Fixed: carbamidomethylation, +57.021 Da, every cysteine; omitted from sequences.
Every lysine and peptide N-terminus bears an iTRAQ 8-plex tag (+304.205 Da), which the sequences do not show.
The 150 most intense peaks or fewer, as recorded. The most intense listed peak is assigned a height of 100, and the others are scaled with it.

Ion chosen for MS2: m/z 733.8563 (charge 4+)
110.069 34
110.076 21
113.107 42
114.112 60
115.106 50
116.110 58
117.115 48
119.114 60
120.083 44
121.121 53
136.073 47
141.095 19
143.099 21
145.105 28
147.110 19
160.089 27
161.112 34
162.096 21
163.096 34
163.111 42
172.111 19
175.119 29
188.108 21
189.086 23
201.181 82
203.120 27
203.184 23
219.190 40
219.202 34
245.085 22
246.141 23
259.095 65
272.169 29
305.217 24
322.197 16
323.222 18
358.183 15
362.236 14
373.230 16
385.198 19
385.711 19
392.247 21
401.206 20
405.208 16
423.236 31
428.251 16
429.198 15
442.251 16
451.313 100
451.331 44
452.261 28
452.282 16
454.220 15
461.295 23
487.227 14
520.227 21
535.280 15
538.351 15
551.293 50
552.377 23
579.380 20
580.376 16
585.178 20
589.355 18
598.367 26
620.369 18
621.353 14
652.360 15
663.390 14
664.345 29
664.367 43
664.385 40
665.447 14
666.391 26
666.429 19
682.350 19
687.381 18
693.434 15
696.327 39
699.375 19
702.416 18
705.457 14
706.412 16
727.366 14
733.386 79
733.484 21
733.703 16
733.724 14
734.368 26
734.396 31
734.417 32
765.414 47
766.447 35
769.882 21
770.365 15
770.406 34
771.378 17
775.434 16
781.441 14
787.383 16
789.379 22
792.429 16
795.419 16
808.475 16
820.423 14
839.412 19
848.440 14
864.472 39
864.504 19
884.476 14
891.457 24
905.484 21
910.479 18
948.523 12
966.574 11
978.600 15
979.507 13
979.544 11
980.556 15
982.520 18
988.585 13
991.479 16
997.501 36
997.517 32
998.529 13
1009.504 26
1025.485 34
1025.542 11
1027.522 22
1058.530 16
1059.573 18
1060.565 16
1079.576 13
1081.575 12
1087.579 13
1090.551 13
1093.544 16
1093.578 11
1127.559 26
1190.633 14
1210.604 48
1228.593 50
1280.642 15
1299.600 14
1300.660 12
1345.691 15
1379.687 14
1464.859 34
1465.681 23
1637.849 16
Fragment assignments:
110.069	H immonium
113.107	reporter
114.112	reporter
115.106	reporter
116.110	reporter
117.115	reporter
119.114	reporter
121.121	reporter
136.073	Y immonium
362.236	b1
385.711	b5++
442.251	b6++
451.313	y1
461.295	b2
579.380	y2
598.367	b3
696.327	b10++
769.882	b11++
770.406	b5
771.378	y11++
781.441	y4
839.412	b13-NH3++
910.479	y5
1025.485	y6
1127.559	b8
1210.604	b9-H2O
1228.593	b9
Top candidate: GVHGDLN(+0.98)ETYFVGNVDEDSQK
Assignment confidence: fairly high, 90%
Not ruled out: none close
Chemical formula: C113[13C]14H194N32[15N]2O45
Share of listed intensity explained: 27%
Measured neutral mass: 2931.396 Da

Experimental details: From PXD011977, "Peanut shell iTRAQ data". Organism: Arachis hypogaea. Conditions of this sample: run type: fraction series; material: shell; extract: high-pH reversed-phase peptide fraction; itraq channels: mixed treatment conditions. Peptides were generated by digestion with trypsin. Recorded on TripleTOF 5600.